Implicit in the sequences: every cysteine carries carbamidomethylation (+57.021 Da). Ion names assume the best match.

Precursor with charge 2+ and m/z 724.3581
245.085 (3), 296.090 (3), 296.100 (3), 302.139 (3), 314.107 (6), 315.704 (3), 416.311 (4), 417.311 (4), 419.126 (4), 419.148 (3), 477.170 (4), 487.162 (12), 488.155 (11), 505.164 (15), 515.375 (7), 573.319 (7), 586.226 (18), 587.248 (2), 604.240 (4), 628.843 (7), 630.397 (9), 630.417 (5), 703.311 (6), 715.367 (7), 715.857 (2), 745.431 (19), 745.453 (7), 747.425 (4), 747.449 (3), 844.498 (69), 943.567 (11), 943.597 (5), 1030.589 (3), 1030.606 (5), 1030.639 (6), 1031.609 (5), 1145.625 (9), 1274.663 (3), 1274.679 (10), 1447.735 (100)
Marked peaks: [(302.139, "internal DSV"), (477.170, "a(4)"), (487.162, "b(4)-H2O"), (505.164, "b(4)"), (515.375, "y(4)"), (573.319, "y(10) 2+"), (586.226, "b(5)-H2O"), (604.240, "b(5)"), (628.843, "y(11)-H2O 2+"), (630.397, "y(5)"), (703.311, "b(6)"), (715.367, "prec-H2O 2+"), (715.857, "prec-NH3 2+"), (745.431, "y(6)"), (844.498, "y(7)"), (943.567, "y(8)"), (1030.589, "y(9)"), (1145.625, "y(10)"), (1274.663, "y(11)")]
Sequence: (ac)-MEDSVVDDVIKR (secure, 99%)
Modifications: acetylation on the N-terminus; Precursor mass error: -0.6 ppm; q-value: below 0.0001; Order not fixed by the main ion series: V9-R12

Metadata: Sampled organism(s): Arabidopsis thaliana. Sample conditions: material: seedlings; time: 10 days; extract: anti-GFP immunoprecipitation. Digestion was done with trypsin. Fragment spectra were generated by CID and measured on timsTOF Pro.